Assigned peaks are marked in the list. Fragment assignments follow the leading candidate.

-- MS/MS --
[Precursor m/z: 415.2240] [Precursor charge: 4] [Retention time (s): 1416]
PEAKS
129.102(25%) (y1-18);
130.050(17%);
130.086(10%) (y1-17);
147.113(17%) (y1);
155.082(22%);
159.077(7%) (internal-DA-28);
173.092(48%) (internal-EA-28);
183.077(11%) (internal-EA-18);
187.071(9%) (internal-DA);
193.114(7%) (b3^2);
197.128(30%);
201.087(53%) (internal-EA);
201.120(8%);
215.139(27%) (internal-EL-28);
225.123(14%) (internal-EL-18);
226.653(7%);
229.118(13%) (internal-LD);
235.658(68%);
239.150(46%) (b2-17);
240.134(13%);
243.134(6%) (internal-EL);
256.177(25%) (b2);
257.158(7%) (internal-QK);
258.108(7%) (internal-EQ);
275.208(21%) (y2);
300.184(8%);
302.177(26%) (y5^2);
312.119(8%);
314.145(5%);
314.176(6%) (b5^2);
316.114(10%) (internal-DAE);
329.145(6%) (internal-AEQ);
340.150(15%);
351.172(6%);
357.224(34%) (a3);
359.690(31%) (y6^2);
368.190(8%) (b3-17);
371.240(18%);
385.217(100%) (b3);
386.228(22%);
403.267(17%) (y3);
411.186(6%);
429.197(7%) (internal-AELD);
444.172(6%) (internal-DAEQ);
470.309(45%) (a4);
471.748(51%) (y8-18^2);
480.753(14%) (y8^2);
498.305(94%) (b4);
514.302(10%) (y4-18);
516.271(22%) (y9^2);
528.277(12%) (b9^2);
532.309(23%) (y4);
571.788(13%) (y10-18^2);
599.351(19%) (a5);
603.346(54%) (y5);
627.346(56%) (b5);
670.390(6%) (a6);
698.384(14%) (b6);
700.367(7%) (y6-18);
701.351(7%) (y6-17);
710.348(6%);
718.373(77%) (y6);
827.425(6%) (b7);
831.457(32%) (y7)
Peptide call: VRELEAELDAEQKK, probability 0.99
Monoisotopic mass: 1656.8683 Da; Precursor mass error: -0.8 ppm; Residues the ladder does not order: V1-R2

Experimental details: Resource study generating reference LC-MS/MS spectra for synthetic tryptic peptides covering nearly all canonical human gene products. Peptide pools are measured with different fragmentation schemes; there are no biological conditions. Sample details: run type: standard. These are HCD spectra. The peptides are synthetic standards.